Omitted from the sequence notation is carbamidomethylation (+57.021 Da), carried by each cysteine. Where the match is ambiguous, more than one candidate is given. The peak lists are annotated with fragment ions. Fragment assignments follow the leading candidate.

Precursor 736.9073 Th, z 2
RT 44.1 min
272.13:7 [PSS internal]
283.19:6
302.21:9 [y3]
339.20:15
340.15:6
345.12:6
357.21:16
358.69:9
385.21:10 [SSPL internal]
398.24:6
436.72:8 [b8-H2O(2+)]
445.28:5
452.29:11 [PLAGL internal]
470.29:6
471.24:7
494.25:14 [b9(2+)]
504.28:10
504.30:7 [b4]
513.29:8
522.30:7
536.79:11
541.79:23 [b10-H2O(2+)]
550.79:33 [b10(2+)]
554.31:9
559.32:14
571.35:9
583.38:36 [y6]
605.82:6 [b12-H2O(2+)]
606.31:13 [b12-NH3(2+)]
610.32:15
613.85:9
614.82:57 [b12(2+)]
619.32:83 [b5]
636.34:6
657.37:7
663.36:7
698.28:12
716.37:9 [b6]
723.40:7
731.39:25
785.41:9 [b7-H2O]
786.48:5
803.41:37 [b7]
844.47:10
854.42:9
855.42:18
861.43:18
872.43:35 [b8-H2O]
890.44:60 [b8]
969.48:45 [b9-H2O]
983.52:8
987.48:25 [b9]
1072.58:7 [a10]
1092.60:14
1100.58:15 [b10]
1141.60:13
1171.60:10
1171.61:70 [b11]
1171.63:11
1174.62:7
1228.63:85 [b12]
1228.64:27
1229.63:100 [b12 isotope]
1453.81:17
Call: RLYADPSSPLAGLI [0.99]
Formula: C67H109N17O20 | Matched intensity: 67% | Bond coverage: 9 of 13 | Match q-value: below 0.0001 | Measured neutral mass: 1471.800 Da

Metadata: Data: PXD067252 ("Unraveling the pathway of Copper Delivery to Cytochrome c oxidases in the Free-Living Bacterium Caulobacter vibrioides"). The sample was taken from Caulobacter vibrioides NA1000. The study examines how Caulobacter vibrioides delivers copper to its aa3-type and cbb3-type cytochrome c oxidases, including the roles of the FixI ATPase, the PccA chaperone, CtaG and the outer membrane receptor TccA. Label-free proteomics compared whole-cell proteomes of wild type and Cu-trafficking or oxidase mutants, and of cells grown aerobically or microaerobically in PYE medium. Sample details: strain: NA1000; material: whole cells. Peptides were produced with trypsin as the protease. Mass spectrometer: timsTOF Pro.